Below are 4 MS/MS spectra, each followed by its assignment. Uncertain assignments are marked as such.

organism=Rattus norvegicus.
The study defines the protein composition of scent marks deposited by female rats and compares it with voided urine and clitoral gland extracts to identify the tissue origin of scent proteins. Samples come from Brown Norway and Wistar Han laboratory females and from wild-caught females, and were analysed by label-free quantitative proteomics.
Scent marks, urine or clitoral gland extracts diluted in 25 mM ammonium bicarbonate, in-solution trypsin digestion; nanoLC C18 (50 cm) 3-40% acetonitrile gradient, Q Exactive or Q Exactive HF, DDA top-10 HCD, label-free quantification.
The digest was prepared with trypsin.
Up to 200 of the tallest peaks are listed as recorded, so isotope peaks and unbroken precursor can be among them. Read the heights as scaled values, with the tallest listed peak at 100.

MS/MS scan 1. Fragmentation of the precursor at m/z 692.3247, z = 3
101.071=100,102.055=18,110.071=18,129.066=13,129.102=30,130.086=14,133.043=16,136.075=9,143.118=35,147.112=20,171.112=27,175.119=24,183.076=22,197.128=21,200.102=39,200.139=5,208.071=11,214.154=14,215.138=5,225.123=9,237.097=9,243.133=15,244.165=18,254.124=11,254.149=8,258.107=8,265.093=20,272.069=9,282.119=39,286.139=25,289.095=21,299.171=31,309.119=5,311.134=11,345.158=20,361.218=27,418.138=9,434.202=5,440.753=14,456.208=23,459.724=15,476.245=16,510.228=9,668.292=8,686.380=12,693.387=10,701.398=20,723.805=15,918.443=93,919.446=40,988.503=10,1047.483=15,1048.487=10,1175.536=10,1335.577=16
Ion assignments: {"175.119": "y1", "361.218": "y3", "476.245": "y4", "918.443": "y7", "459.724": "y7++", "1047.483": "y8", "1175.536": "y9", "1335.577": "y10", "668.292": "y10++", "171.112": "b2", "299.171": "b3", "723.805": "y11-NH3++", "143.118": "a2", "418.138": "int. C[Carbamidomethyl]QE", "101.071": "imm. Q", "102.055": "imm. E", "133.043": "imm. C(cam)", "919.446": "y7 isotope", "1048.487": "y8 isotope"}
Putative peptide: VAQLEAQC[Carbamidomethyl]QEPC[Carbamidomethyl]K[Carbamidomethyl]DSVR (70%)

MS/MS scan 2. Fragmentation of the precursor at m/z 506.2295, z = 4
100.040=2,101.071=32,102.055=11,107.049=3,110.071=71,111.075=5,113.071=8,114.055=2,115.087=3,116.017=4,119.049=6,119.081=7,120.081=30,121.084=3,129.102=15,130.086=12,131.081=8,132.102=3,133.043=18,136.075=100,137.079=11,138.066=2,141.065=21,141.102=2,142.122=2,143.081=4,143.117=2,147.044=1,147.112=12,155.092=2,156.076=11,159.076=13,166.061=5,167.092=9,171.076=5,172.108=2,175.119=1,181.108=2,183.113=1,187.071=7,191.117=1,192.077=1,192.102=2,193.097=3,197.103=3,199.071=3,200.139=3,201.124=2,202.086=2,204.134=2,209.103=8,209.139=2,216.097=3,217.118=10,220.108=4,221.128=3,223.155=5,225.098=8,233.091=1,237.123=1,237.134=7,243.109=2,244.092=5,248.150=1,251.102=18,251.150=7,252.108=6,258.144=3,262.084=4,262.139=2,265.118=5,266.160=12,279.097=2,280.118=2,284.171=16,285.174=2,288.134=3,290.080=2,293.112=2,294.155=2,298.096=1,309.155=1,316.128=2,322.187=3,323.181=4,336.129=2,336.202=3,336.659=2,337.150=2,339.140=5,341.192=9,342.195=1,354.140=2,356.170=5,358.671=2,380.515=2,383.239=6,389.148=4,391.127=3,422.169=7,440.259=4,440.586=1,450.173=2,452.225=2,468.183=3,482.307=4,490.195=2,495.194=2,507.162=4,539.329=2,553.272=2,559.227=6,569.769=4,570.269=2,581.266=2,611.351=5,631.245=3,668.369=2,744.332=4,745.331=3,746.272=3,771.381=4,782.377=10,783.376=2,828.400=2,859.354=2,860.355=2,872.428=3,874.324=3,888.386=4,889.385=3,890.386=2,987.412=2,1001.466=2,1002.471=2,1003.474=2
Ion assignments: {"147.112": "y1", "284.171": "y2", "383.239": "y3", "482.307": "y4", "611.351": "y5", "771.381": "y6", "872.428": "y7", "244.092": "b2", "874.324": "b7", "987.412": "b8", "129.102": "y1-H2O", "130.086": "y1-NH3", "266.160": "y2-H2O", "389.148": "b3-H2O", "101.071": "a1", "216.097": "a2", "336.129": "int. ESH-H2O", "336.202": "int. VVH", "339.140": "int. SHN", "354.140": "int. ESH", "391.127": "int. TC[Carbamidomethyl]E", "452.225": "int. SHNL", "468.183": "int. ESHN", "490.195": "int. TC[Carbamidomethyl]EV", "102.055": "imm. E", "110.071": "imm. H", "133.043": "imm. C(cam)", "136.075": "imm. Y", "111.075": "imm. H isotope", "137.079": "imm. Y isotope", "285.174": "y2 isotope"}
Putative peptide: [Carbamidomethyl]-ADYESHNLYTC[Carbamidomethyl]EVVHK (50%); else ADYESH[Carbamidomethyl]NLYTC[Carbamidomethyl]EVVHK (10%); else AD[Carbamidomethyl]YESHNLYTC[Carbamidomethyl]EVVHK (5%)

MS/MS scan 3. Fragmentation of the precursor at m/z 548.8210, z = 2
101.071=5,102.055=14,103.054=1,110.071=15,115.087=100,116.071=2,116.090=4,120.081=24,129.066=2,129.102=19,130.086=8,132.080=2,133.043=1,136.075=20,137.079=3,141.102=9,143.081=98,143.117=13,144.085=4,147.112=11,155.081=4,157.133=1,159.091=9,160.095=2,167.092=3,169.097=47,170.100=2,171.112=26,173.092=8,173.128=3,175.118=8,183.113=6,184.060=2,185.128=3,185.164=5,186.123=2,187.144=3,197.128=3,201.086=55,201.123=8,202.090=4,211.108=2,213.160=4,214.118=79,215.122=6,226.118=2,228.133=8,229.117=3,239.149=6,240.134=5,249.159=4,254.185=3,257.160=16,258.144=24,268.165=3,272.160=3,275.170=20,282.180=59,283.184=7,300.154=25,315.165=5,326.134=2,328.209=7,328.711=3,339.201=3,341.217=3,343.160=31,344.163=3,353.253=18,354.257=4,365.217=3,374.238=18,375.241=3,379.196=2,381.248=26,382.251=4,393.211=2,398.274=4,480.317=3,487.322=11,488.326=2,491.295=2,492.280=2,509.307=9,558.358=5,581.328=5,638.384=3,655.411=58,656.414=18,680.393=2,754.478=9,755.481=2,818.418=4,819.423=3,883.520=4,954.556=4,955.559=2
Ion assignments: {"147.112": "y1", "275.170": "y2", "374.238": "y3", "487.322": "y4", "558.358": "y5", "655.411": "y6", "328.209": "y6++", "754.478": "y7", "883.520": "y8", "954.556": "y9", "143.081": "b1", "214.118": "b2", "343.160": "b3", "129.102": "y1-H2O", "130.086": "y1-NH3", "257.160": "y2-H2O", "258.144": "y2-NH3", "638.384": "y6-NH3", "115.087": "a1", "186.123": "a2", "315.165": "a3", "141.102": "int. PA-CO", "157.133": "int. AL-CO", "169.097": "int. PA", "173.092": "int. AE-CO", "185.128": "int. AL", "185.164": "int. LV-CO", "197.128": "int. VP", "201.086": "int. AE", "201.123": "int. EV-CO", "211.108": "int. EV-H2O", "213.160": "int. LV", "228.133": "int. VQ", "229.117": "int. EV", "268.165": "int. VPA", "282.180": "int. PAL", "300.154": "int. AEV", "341.217": "int. LVQ", "381.248": "int. VPAL", "509.307": "int. PALVQ", "101.071": "imm. Q", "102.055": "imm. E", "116.090": "a1 isotope", "144.085": "b1 isotope", "170.100": "int. PA isotope", "202.090": "int. AE isotope", "215.122": "b2 isotope", "283.184": "int. PAL isotope", "328.711": "y6++ isotope", "344.163": "b3 isotope", "375.241": "y3 isotope", "382.251": "int. VPAL isotope", "488.326": "y4 isotope", "656.414": "y6 isotope", "755.481": "y7 isotope", "955.559": "y9 isotope"}
Putative peptide: [Carbamyl]-VAEVPALVQK (90%)
Cleavages seen: 9 of 9
Order not shown by the fragments: none

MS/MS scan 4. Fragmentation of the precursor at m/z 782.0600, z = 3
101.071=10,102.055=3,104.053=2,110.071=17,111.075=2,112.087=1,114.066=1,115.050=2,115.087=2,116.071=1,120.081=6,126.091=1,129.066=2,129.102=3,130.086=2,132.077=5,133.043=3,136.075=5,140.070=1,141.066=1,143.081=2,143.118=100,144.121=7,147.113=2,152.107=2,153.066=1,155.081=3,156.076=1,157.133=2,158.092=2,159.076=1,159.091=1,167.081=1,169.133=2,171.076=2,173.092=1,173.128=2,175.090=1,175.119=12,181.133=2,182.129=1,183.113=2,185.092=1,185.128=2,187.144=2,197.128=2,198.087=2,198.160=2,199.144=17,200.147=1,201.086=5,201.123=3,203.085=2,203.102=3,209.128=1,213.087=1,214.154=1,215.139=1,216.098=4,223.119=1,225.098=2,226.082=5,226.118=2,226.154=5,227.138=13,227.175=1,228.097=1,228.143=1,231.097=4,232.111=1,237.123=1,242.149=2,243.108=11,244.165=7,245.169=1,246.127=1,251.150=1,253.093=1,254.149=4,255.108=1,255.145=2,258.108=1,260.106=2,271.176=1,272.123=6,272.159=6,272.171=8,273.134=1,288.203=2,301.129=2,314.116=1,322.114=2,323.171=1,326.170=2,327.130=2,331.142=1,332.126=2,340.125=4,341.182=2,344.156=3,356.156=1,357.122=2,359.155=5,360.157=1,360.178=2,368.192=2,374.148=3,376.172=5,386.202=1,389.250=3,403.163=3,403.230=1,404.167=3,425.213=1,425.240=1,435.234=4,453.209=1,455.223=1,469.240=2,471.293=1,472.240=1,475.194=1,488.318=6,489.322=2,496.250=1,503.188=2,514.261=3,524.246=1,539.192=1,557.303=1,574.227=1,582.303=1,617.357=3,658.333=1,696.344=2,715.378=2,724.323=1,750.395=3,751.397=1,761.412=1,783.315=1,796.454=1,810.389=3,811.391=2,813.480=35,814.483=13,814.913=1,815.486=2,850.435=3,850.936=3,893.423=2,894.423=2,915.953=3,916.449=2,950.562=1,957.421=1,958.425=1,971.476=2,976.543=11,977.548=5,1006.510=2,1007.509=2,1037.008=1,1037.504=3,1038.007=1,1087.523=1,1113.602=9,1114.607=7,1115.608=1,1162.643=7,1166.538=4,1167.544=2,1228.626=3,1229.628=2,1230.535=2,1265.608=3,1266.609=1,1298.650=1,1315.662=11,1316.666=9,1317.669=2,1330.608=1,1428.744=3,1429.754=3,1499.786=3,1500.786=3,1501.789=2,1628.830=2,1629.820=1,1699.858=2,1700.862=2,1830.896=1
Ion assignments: {"175.119": "y1", "288.203": "y2", "389.250": "y3", "488.318": "y4", "617.357": "y5", "813.480": "y7", "976.543": "y8", "1113.602": "y9", "557.303": "y9++", "1228.626": "y10", "1315.662": "y11", "658.333": "y11++", "1428.744": "y12", "1499.786": "y13", "750.395": "y13++", "1628.830": "y14", "814.913": "y14++", "1699.858": "y15", "850.435": "y15++", "1830.896": "y16", "915.953": "y16++", "1037.008": "y18++", "1087.523": "y19++", "272.159": "b2", "386.202": "b3", "514.261": "b4", "158.092": "y1-NH3", "271.176": "y2-NH3", "471.293": "y4-NH3", "796.454": "y7-NH3", "971.476": "y17-NH3++", "254.149": "b2-H2O", "368.192": "b3-H2O", "496.250": "b4-H2O", "143.118": "a1", "244.165": "a2", "157.133": "int. AI-CO", "169.133": "int. PV-CO", "173.092": "int. AE-CO", "173.128": "int. IS-CO", "175.090": "int. MA-CO", "183.113": "int. IS-H2O", "185.128": "int. AI", "187.144": "int. TL-CO", "197.128": "int. PV", "198.087": "int. TN-H2O", "201.086": "int. AE", "201.123": "int. IS", "203.085": "int. MA", "215.139": "int. TL", "216.098": "int. TN", "225.098": "int. DH-CO", "232.111": "int. QM-CO", "243.108": "int. NQ", "253.093": "int. DH", "260.106": "int. QM", "272.123": "int. AEA", "273.134": "int. HY-CO", "301.129": "int. HY", "314.116": "int. MAE-H2O", "322.114": "int. SDH-H2O", "326.170": "int. PVE", "331.142": "int. QMA", "332.126": "int. MAE", "340.125": "int. SDH", "344.156": "int. TNQ", "374.148": "int. NQM", "403.163": "int. MAEA", "425.240": "int. PVEV", "453.209": "int. ISDH", "475.194": "int. TNQM", "503.188": "int. SDHY", "101.071": "imm. Q", "102.055": "imm. E", "104.053": "imm. M", "110.071": "imm. H", "112.087": "imm. R-NH3", "136.075": "imm. Y", "111.075": "imm. H isotope", "144.121": "a1 isotope", "245.169": "a2 isotope", "489.322": "y4 isotope", "814.483": "y7 isotope", "815.486": "y7 2nd isotope", "850.936": "y15++ isotope", "916.449": "y16++ isotope", "977.548": "y8 isotope", "1114.607": "y9 isotope", "1115.608": "y9 2nd isotope", "1229.628": "y10 isotope", "1316.666": "y11 isotope", "1317.669": "y11 2nd isotope", "1429.754": "y12 isotope", "1500.786": "y13 isotope", "1501.789": "y13 2nd isotope", "1629.820": "y14 isotope", "1700.862": "y15 isotope"}
Putative peptide: [Carbamidomethyl]-LTNQMAEAISDHYPVEVTLR (70%)